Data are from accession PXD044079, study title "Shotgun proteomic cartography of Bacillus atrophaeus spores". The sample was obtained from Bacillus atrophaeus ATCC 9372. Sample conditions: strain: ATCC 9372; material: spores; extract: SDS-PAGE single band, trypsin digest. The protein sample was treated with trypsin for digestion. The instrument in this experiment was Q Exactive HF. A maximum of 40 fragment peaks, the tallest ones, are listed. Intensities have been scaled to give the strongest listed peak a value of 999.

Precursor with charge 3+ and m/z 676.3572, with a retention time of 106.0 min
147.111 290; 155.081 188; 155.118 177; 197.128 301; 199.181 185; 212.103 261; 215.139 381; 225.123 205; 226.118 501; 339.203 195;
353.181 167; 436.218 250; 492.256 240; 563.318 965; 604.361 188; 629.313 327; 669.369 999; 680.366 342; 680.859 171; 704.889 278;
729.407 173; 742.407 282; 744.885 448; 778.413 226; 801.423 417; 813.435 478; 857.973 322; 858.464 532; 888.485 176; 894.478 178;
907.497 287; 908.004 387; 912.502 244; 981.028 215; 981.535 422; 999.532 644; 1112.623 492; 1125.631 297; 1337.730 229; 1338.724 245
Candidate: ELQTFAPQLSVALHYGPR
Estimated confidence: probable
Formula: C93H143N25O26 | Calculated monoisotopic mass: 2026.0636 Da | Mass error: -6.8 ppm | Bond coverage: 10 of 17 | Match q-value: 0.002 | From protein: ATP-binding SNF2 helicase or protein kinase (BATR1942_16070, A0ABM5M250) | Location: 517-534 | Order not fixed by the main ion series: E1-T4, P7-Q8, Y15-R18
Marked peaks:
| m/z | ion |
|---|---|
| 155.081 | int. GP |
| 215.139 | a(2) |
| 225.123 | b(2)-H2O |
| 226.118 | int. PQ |
| 339.203 | int. PQL |
| 353.181 | b(3)-H2O |
| 492.256 | y(4) |
| 629.313 | y(5) |
| 669.369 | y(12) 2+ |
| 704.889 | y(13) 2+ |
| 742.407 | y(6) |
| 778.413 | y(14) 2+ |
| 813.435 | y(7) |
| 912.502 | y(8) |
| 981.535 | y(9)-H2O |
| 999.532 | y(9) |
| 1112.623 | y(10) |
| 1337.730 | y(12) |
| 1338.724 | y(12) M+1 |